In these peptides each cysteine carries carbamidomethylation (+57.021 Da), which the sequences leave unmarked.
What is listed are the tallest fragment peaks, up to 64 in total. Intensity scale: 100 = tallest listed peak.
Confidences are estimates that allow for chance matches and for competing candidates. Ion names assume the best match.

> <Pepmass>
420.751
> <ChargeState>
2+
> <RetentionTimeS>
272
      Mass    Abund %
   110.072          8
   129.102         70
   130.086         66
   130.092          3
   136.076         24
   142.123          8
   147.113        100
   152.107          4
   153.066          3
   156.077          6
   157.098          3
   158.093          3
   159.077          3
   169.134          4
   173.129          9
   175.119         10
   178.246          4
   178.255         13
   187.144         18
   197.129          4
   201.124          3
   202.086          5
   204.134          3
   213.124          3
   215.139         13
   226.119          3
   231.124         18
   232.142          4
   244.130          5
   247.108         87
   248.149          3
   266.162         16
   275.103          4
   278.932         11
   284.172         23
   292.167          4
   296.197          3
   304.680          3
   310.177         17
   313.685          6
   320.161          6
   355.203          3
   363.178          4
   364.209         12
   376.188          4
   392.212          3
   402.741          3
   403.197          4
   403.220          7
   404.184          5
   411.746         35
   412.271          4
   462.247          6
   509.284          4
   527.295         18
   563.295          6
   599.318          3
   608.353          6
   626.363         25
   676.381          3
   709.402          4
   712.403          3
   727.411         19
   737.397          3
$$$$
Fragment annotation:
* 147.11 = y1
* 284.17 = y2
* 712.40 = y6
* 244.13 = b2
* 129.10 = y1-H2O
* 130.09 = y1-NH3
* 266.16 = y2-H2O
* 226.12 = b2-H2O
* 676.38 = b6-H2O
* 411.75 = precursor-H2O^2
* 110.07 = imm. H
Possible identities:
#1 KDLSLHK (90%)
Modified residues: none
Elemental formula: C37H65N11O11
Calculated monoisotopic mass: 839.4865 Da
Explained intensity: 42%
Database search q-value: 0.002
Residues the ladder does not order: L3-L5

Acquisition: Sample source (organism): Homo sapiens. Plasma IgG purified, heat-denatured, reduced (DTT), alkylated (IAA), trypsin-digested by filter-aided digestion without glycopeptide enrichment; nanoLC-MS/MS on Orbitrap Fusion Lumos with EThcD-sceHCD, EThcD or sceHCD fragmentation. For digestion, trypsin was used. Peptides were fragmented with HCD and the spectra were recorded on Orbitrap Fusion Lumos.